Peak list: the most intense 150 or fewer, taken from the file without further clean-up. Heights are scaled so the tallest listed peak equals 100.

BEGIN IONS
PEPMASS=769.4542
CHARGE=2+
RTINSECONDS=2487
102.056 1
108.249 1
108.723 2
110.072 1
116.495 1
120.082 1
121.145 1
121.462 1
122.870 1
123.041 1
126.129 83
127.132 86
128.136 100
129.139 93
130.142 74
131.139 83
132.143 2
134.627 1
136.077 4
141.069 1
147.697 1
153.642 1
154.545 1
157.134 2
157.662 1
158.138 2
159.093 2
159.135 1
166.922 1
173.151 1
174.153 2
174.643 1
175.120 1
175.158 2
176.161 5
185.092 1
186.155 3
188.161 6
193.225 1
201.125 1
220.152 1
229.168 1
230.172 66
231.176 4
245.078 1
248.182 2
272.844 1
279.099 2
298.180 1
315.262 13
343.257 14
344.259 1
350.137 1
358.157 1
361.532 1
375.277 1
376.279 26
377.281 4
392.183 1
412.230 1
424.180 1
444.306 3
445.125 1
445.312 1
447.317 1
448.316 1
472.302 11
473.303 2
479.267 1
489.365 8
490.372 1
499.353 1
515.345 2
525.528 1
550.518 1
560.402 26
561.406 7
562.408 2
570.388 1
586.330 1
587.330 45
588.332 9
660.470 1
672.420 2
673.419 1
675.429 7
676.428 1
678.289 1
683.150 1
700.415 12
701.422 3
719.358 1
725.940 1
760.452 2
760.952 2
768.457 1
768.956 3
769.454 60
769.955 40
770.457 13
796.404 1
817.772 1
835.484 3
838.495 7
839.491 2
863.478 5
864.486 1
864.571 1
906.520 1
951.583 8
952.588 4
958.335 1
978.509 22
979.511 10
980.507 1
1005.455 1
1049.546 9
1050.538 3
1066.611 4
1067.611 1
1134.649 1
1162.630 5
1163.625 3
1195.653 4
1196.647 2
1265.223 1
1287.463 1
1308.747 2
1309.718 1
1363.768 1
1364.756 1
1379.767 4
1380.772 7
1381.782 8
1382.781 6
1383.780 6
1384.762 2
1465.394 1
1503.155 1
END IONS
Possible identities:
  (+229.16)-LEDLYDALK(+229.16), 99%
Cleavages seen: 8 of 8; Neutral mass: 1536.894 Da; Order not shown by the fragments: none
Explained peaks: 376.279 y1 +K(+229.16), 489.365 y2 +L, 560.402 y3 +A, 675.429 y4 +D, 838.495 y5 +Y, 951.583 y6 +L, 1066.611 y7 +D, 1195.653 y8 +E, 343.257 b1 +(+229.16)-L, 472.302 b2 +E, 587.330 b3 +D, 700.415 b4 +L, 863.478 b5 +Y, 978.509 b6 +D, 1049.546 b7 +A, 1162.630 b8 +L, 315.262 a1, 444.306 a2, 672.420 a4, 835.484 a5, 760.452 parent-H2O++, 769.454 parent++, 245.078 internal-ED, 279.099 internal-YD, 350.137 internal-YDA, 392.183 internal-DLY, 102.056 imm E, 136.077 imm Y, 230.172 tag ion, 126.129 tag reporter, 127.132 tag reporter, 128.136 tag reporter, 129.139 tag reporter, 130.142 tag reporter, 131.139 tag reporter, 132.143 tag reporter M+1, 231.176 tag ion M+1, 344.259 b1 M+1, 377.281 y1 M+1, 445.312 a2 M+1, 473.303 b2 M+1, 490.372 y2 M+1, 561.406 y3 M+1, 562.408 y3 M+2, 588.332 b3 M+1, 673.419 a4 M+1, 676.428 y4 M+1, 701.422 b4 M+1, 760.952 parent-H2O++ M+1, 769.955 parent++ M+1, 770.457 parent++ M+2, 839.491 y5 M+1, 864.486 b5 M+1, 952.588 y6 M+1, 979.511 b6 M+1, 980.507 b6 M+2, 1067.611 y7 M+1, 1163.625 b8 M+1, 1196.647 y8 M+1

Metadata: A single TMT-labelled proteomics run of an Erwinia sample, apparently testing acquisition settings (Top10 HCD, isolation width 2, stepped collision energy 45, 60 min gradient). TMT-labelled peptides; LC-MS/MS with Top10 HCD, isolation window 2, stepped collision energy 45, 60 min gradient. Protease: trypsin. Acquired with HCD fragmentation.